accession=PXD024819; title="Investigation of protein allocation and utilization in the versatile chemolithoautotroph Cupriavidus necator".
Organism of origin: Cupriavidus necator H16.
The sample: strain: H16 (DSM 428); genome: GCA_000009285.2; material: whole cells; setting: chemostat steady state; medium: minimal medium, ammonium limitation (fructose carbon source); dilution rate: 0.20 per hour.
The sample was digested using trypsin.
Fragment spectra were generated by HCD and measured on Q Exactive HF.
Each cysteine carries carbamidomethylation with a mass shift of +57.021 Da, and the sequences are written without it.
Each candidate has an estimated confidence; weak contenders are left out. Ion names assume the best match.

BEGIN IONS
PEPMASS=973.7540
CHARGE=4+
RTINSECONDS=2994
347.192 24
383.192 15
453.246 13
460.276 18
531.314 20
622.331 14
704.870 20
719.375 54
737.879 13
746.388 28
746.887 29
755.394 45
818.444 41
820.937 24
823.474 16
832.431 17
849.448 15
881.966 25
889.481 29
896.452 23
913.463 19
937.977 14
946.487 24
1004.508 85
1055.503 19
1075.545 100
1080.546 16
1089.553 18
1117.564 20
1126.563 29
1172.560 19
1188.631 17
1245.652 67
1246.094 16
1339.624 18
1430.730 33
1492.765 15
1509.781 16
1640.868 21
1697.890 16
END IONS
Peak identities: y3 +AEK 347.192 | y4 +L 460.276 | y5 +A 531.314 | y8 +VGM 818.444 | y9 +A 889.481 | y10 +N(deam) 1004.508 | y11 +A 1075.545 | y12 +L 1188.631 | y13 +G 1245.652 | y15 +GQ 1430.730 | y17 +PL 1640.868 | y17++ 820.937 | y18 +G 1697.890 | y18++ 849.448 | b6 622.331 | b9 +PGH 913.463 | b14++ 704.870 | b15 +T 1509.781 | b15++ 755.394 | b17++ +PG 832.431 | b18++ +V 881.966 | b19++ +E 946.487 | b23++ 1126.563 | b15-NH3 1492.765 | b15-H2O++ 746.388 | b15-NH3++ 746.887 | b19-NH3++ 937.977 | b22-NH3++ 1089.553 | b23-H2O++ 1117.564 | int PGVE 383.192 | int PLGQG 453.246
Interpretation: QLHAATPGHPELGVTPGVETTTGPLGQGLAN(deam)AVGMALAEK
Reliability: secure, 99%
Monoisotopic mass: 3890.9837 Da
Precursor mass error: +0.8 ppm
Share of listed intensity explained: 82%
Protein: Transketolase, chromosomal (cbbTC, P21725)
Location: 98-137
Stretches of unproven order: Q1-T6, P7-H9, P10-V14, P16-G17, P24-L25, G26-Q27, V33-M35, A38-K40